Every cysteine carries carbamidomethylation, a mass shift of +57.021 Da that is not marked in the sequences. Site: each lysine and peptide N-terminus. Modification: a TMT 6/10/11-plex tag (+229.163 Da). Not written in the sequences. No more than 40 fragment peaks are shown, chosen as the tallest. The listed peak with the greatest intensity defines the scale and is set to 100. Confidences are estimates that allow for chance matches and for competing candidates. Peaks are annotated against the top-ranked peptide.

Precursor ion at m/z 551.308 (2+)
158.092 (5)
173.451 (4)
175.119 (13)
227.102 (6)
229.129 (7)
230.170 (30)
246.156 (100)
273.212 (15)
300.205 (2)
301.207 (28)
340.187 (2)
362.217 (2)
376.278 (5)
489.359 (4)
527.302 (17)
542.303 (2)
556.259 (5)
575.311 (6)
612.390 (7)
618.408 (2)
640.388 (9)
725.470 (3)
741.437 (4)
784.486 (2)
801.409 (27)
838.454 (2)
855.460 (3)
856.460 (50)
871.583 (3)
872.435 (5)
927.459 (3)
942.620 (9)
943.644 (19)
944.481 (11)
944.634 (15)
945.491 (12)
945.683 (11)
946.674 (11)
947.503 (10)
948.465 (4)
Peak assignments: y1 at 175.119 | y2 at 246.156 | y5 at 575.311 | y7 at 801.409 | b1 at 301.207 | b3 at 527.302 | b4 at 640.388 | b5 at 741.437 | b6 at 856.460 | y1-NH3 at 158.092 | y2-NH3 at 229.129 | b6-H2O at 838.454 | a1 at 273.212 | a4 at 612.390 | p-H2O++ at 542.303 | internal PE at 227.102 | internal PEI at 340.187 | internal PEITD at 556.259 | intact tag at 230.170
Match: APEITDAR
ID confidence: secure
Not ruled out: nothing close
Modifications: only the fixed ones | Molecular formula: C44[13C]4H81N12[15N]O16 | Monoisotopic mass: 1100.6029 Da | Cleavages seen: 6 of 7 | Source protein: Probable inactive receptor kinase At3g02880 (At3g02880, Q9M8T0) | Location: 509-516 | Organism: Arabidopsis thaliana | Observed mass: 1100.601 Da

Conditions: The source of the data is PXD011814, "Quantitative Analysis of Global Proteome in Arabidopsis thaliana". Organism: Arabidopsis thaliana. Quantitative proteomics of Arabidopsis thaliana seedlings comparing the gr1 mutant with wild type. Samples were TMT 6-plex labelled, pooled and fractionated by high pH reverse-phase HPLC, so each run is one fraction of the mixed sample. Conditions of this sample: material: seedling. Digest: trypsin. Instrument and fragmentation method: Q Exactive, HCD.